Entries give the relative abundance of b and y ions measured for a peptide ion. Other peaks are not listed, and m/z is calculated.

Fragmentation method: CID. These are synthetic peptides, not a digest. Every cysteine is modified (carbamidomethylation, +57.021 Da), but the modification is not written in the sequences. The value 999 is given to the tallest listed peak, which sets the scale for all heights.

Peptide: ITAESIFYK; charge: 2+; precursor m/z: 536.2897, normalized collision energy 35
215.139	270	b2
286.176	20	b3
310.176	50	y2
415.219	60	b4
429.224	30	y7^2+
457.245	80	y3
479.748	40	y8^2+
502.251	20	b5
570.329	40	y4
615.335	20	b6
657.361	160	y5
762.403	10	b7
786.403	160	y6
857.440	999	y7
925.467	20	b8
958.488	200	y8

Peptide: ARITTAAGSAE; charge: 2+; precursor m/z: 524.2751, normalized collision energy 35
148.060	43	y1
219.098	357	y2
228.146	57	b2
306.130	100	y3
341.230	86	b3
343.203	29	b7^2+
363.151	371	y4
371.714	43	b8^2+
415.230	200	b9^2+
434.188	342	y5
442.277	642	b4
450.749	999	b10^2+
488.757	71	y10^2+
505.225	228	y6
543.325	171	b5
606.273	185	y7
614.362	657	b6
685.399	871	b7
707.321	43	y8
742.421	257	b8
820.405	114	y9
829.453	757	b9
900.490	842	b10

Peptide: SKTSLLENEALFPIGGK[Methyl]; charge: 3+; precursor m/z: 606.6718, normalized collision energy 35
216.134	40	b2
243.158	90	y5^2+
275.171	40	y3
317.182	170	b3
373.234	40	y7^2+
388.255	40	y4
408.753	40	y8^2+
473.274	10	y9^2+
485.308	789	y5
501.759	150	b9^2+
517.298	60	b5
530.295	70	y10^2+
537.277	300	b10^2+
593.819	480	b11^2+
594.817	120	y11^2+
630.382	100	b6
632.377	999	y6
651.359	40	y12^2+
667.354	350	b12^2+
707.901	10	y13^2+
715.880	10	b13^2+
745.461	440	y7
759.425	70	b7
772.422	30	b14^2+
801.940	40	y15^2+
816.498	190	y8
873.468	20	b8
945.540	40	y9
1002.510	60	b9
1059.583	10	y10
1073.547	90	b10
1186.631	70	b11
1188.626	10	y11
1333.700	30	b12

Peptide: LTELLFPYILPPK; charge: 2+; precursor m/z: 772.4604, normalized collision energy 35
244.166	20	y2
341.218	340	y3
344.182	70	b3
454.302	50	y4
457.266	150	b4
570.350	260	b5
665.394	30	y11^2+
715.918	10	y12^2+
717.418	190	b6
730.450	10	y6
827.503	589	y7
974.571	999	y8
1087.655	210	y9
1090.618	60	b9
1200.739	50	y10
1203.702	290	b10
1300.755	10	b11
1329.782	30	y11

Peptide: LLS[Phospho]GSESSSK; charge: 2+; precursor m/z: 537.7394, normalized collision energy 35
227.175	400	b2
234.145	30	y2
312.645	60	y6^2+
321.177	60	y3
341.156	20	y7^2+
394.174	220	b3
408.209	150	y4
424.655	80	y8^2+
451.195	60	b4
481.197	250	y9^2+
624.284	100	y6
667.270	40	b6
681.305	310	y7
754.302	10	b7
841.334	10	b8
848.303	999	y8
928.366	40	b9
961.387	90	y9